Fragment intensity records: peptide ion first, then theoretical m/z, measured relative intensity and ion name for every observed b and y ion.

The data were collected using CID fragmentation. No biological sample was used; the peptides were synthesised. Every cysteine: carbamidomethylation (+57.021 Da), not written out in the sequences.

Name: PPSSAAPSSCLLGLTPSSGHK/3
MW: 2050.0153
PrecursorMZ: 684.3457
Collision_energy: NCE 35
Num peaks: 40
258.132 4 y5++
282.145 2 b3
284.172 2 y2
306.659 3 y6++
341.193 5 y3
357.182 7 y7++
369.177 5 b4
413.725 4 y8++
428.225 7 y4
440.214 6 b5
442.235 15 y9++
498.777 13 y10++
511.251 41 b6
515.257 8 y5
555.319 8 y11++
608.304 18 b7
612.310 78 y6
635.335 14 y12++
695.336 15 b8
713.358 68 y7
722.367 5 y14++
770.893 13 y15++
782.368 9 b9
806.412 6 y16++
826.442 32 y8
841.930 5 y17++
883.463 100 y9
885.446 9 y18++
928.962 9 y19++
942.399 29 b10
952.962 18 b20++
977.489 13 y20++
996.547 22 y10
1055.483 47 b11
1109.631 3 y11
1168.567 12 b12
1225.588 11 b13
1269.662 1 y12
1338.672 2 b14
1439.720 1 b15

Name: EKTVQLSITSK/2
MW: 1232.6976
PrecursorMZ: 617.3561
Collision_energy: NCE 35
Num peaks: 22
234.145 7 y2
258.145 21 b2
335.193 36 y3
359.193 21 b3
388.729 36 y7++
393.721 14 b7++
448.277 21 y4
458.261 7 b4
488.787 36 y9++
535.309 43 y5
552.835 36 y10++
586.320 71 b5
648.393 36 y6
699.404 7 b6
776.451 36 y7
786.436 14 b7
875.520 50 y8
899.520 36 b8
976.567 100 y9
1000.567 14 b9
1087.599 43 b10
1104.662 7 y10

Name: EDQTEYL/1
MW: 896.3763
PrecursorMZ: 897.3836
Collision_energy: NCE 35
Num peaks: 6
373.135 3 b3
474.183 7 b4
525.255 3 y4
603.226 52 b5
653.314 3 y5
766.289 100 b6

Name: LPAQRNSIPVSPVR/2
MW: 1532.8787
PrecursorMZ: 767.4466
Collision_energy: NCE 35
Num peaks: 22
282.181 1 b3
371.240 8 y3
410.240 2 b4
427.758 2 y8++
440.754 10 b8++
458.272 10 y4
538.814 1 b10++
557.341 3 y5
562.830 4 y10++
566.341 10 b5
626.860 16 y11++
654.393 100 y6
662.378 17 y12++
680.384 7 b6
710.905 16 y13++
854.509 20 y8
880.500 55 b8
968.552 37 y9
977.553 2 b9
1076.621 20 b10
1163.653 20 b11
1359.774 24 b13

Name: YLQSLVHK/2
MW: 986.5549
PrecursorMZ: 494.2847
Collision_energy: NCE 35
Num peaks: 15
147.113 3 y1
248.666 56 y4++
277.155 26 b2
284.172 9 y2
356.211 10 y6++
383.240 12 y3
405.213 12 b3
412.753 21 y7++
421.232 8 b7++
583.356 50 y5
605.329 5 b5
704.398 5 b6
711.415 100 y6
824.499 8 y7
841.457 18 b7